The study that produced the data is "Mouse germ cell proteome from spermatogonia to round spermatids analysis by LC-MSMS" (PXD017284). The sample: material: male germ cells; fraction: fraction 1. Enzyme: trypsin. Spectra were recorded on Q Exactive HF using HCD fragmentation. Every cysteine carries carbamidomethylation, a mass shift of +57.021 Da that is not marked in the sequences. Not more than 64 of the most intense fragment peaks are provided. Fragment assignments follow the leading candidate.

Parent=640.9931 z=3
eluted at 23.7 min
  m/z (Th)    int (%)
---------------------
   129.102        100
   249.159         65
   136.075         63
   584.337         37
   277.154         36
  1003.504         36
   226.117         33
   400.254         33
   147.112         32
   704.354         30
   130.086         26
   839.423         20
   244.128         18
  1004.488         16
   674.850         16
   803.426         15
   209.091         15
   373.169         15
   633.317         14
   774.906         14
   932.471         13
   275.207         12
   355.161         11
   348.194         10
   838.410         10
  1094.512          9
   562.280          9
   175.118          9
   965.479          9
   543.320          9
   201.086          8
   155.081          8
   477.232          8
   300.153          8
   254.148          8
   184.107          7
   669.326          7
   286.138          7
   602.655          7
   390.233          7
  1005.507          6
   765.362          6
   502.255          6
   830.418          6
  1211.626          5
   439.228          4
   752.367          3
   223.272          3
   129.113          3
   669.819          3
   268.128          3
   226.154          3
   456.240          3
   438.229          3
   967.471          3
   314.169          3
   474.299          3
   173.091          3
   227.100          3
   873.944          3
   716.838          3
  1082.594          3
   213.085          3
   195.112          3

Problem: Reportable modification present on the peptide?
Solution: Modifications to report: none.

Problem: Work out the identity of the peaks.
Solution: {"y1+ +K": 147.112, "y4+ +PGV": 400.254, "y6+ +PS": 584.337, "y10+": 1082.594, "y11+ +E": 1211.626, "y12++ +H": 674.850, "y14++ +SL": 774.906, "y15++ +E": 839.423, "y16+++ +K": 602.655, "b2+ +DK": 244.128, "b3+ +E": 373.169, "b11++": 669.326, "b15++": 838.410, "y1-H2O+": 129.102, "y1-NH3+": 130.086, "y15-H2O++": 830.418, "b2-H2O+": 226.117, "b2-NH3+": 227.100, "b3-H2O+": 355.161, "b13-H2O++": 752.367, "int. PGV": 254.148, "imm(R)": 129.113}

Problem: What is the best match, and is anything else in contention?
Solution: DKESLHENLRDPSPGVK
Reliability: near certain
Not ruled out: nothing close
Likely also present: YLAEVAAGDDKK, charge 2, m/z 640.33; its peaks: y2+ 275.207, b2+ 277.154, y3+ 390.233, b4+ 477.232, y5+ 562.280, y6+ 633.317, y7+ 704.354, y8+ 803.426, y10+ 1003.504